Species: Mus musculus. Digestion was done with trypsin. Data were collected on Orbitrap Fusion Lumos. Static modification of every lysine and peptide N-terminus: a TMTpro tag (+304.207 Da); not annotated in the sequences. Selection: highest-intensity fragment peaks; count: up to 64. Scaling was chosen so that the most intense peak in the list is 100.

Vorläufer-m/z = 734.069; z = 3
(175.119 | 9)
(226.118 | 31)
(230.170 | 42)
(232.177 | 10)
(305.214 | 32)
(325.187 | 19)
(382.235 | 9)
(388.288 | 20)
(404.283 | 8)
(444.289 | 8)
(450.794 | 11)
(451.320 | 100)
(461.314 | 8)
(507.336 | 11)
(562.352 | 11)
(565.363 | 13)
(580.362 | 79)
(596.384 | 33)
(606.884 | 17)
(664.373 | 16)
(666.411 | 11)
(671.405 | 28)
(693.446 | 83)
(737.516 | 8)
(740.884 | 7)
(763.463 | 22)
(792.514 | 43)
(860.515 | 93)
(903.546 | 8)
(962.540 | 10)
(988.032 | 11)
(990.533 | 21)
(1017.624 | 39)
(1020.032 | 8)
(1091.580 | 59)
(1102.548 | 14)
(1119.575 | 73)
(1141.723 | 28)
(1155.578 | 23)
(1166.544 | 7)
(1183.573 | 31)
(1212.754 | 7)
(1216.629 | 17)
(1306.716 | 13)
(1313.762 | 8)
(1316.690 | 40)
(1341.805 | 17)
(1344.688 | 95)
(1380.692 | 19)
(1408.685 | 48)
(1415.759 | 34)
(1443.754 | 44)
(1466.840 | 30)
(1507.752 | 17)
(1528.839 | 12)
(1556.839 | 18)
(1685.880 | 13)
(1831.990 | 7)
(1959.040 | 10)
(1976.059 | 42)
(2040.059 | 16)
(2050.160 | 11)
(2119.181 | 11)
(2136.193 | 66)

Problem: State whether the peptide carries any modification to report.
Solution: Yes, it bears oxidation on M5.

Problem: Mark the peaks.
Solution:
ion	m/z
intact tag	305.214
internal-PQV	325.187
y1	451.320
b1	461.314
y2-H2O	562.352
y2	580.362
a2	596.384
b3-NH3	664.373
y3	693.446
y4	792.514
y5-NH3	903.546
b6-CH4SO	990.533
y6	1017.624
b7-CH4SO	1119.575
a7	1155.578
b7-NH3	1166.544
b7	1183.573
b8-CH4SO	1216.629
b9-CH4SO	1344.688
a9	1380.692
b9	1408.685
b10-CH4SO	1443.754
b10	1507.752
b11-CH4SO	1556.839
b12-CH4SO	1685.880

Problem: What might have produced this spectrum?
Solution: RYGPM[+15.9949]EEPQVIEK
Assignment confidence: 99%

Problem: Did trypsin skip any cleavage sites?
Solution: 1; cleavage was missed after R1.